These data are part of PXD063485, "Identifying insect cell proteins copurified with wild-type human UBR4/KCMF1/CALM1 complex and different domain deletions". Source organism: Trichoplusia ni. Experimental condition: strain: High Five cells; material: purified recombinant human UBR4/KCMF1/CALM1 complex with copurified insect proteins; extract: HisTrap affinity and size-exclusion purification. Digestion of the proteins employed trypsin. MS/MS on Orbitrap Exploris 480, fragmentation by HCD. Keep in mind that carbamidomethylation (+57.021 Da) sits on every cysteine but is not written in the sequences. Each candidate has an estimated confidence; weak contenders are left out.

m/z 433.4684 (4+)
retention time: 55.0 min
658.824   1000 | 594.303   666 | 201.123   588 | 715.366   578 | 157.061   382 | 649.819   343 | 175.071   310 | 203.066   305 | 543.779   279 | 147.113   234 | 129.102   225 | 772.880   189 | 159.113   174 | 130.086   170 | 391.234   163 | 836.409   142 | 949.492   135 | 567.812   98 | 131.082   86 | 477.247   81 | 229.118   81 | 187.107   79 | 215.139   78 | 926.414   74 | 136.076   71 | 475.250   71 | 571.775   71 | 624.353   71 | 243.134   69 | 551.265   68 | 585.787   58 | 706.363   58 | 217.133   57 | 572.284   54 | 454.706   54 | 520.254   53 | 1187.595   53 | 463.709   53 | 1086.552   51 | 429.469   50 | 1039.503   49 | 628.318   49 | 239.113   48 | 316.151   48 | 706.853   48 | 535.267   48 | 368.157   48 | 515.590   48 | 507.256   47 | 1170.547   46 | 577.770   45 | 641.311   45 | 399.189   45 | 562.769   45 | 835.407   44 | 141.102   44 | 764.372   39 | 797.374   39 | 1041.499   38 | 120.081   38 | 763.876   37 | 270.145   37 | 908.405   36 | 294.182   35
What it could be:
#1 VSDIETHIRECPFK (prob. 0.99)
PTMs: only the fixed ones
Chemical formula: C75H119N21O24S
Monoisotopic mass: 1729.8458 Da
Matched intensity: 79%
Backbone bonds with an ion: 11 of 13
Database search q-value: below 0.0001
Protein match: E3 ubiquitin-protein ligase (LOC113494342, A0A7E5VJS4)
Position in protein: 160-173
Organism: Trichoplusia ni
Observed mass: 1729.844 Da
Matched peaks: 658.824 -> y(10)^2, 594.303 -> y(9)^2, 201.123 -> internal DI-CO, 715.366 -> y(11)^2, 649.819 -> y(10)-H2O^2, 175.071 -> internal SD-CO, 203.066 -> internal SD, 543.779 -> y(8)^2, 147.113 -> y(1), 129.102 -> y(1)-H2O, 772.880 -> y(12)^2, 159.113 -> a(2), 130.086 -> y(1)-NH3, 391.234 -> y(3), 836.409 -> y(6), 949.492 -> y(7), 477.247 -> y(11)^3, 229.118 -> internal DI, 187.107 -> b(2), 215.139 -> internal IE-CO, 475.250 -> y(7)^2, 243.134 -> internal IE, 551.265 -> y(4), 585.787 -> y(9)-NH3^2, 706.363 -> y(11)-H2O^2, 1187.595 -> y(9), 1086.552 -> y(8), 239.113 -> internal TH, 316.151 -> internal SDI, 706.853 -> y(11)-NH3^2, 535.267 -> y(8)-NH3^2, 368.157 -> internal ETH, 515.590 -> y(12)^3, 764.372 -> y(12)-H2O^2 13C, 120.081 -> immonium F, 763.876 -> y(12)-H2O^2, 294.182 -> y(2)